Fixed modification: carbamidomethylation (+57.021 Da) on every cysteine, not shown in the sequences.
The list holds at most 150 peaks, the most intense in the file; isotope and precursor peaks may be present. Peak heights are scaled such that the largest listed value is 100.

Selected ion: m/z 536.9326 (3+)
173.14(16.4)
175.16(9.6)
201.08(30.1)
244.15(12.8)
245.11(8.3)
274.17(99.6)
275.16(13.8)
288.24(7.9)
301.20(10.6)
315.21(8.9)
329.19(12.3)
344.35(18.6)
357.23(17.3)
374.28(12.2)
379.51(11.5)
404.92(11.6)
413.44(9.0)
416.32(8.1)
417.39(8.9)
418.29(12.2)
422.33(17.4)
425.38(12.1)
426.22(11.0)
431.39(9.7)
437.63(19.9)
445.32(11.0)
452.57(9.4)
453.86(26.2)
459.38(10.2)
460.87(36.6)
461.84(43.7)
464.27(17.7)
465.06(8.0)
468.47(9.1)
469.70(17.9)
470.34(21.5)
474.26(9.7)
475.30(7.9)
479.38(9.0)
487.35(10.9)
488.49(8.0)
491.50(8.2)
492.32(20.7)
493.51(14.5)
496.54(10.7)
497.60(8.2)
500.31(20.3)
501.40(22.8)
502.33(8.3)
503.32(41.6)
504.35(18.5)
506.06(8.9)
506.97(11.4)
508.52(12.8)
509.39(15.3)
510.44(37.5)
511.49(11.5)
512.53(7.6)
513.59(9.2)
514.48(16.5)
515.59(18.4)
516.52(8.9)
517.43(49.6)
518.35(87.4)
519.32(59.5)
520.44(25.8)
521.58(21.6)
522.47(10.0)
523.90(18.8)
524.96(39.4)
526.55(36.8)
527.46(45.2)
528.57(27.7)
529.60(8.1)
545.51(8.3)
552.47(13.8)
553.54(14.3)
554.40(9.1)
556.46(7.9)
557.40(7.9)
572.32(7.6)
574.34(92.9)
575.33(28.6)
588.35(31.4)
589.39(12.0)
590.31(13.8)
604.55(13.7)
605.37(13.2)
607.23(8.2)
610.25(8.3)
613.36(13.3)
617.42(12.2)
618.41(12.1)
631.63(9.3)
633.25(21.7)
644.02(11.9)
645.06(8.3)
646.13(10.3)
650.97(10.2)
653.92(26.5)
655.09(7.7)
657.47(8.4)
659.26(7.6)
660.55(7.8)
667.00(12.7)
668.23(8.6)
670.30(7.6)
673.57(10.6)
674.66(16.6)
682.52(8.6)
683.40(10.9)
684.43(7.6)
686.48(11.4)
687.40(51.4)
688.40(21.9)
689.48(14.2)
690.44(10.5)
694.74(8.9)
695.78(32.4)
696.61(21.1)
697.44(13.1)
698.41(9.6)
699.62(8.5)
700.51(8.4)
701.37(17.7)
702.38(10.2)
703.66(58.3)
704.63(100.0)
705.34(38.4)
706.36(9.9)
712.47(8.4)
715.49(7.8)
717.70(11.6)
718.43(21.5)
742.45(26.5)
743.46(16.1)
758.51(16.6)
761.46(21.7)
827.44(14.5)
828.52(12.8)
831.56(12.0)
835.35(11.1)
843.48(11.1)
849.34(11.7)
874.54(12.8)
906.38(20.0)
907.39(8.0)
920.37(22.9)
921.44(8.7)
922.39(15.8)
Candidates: {"TVP[Oxidation]M[Oxidation]FNEALAELNK": 0.65}
Interpreted peaks:
y3	374.28
y4	503.32
y5	574.34
y6	687.40
y7	758.51
y9(2+)	501.40
y12(2+)	704.63
b2	201.08
b8	922.39
b8(2+)	461.84
b9(2+)	518.35
y6-NH3	670.30
b5-H2O	590.31
a2	173.14
y4 isotope	504.35
y5 isotope	575.33
y6 isotope	688.40

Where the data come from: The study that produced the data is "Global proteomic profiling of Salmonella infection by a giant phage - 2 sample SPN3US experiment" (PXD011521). Digestion was done with trypsin. The mass spectrometer was LTQ Orbitrap Velos. The fragment scans are low resolution (about ±0.5 m/z).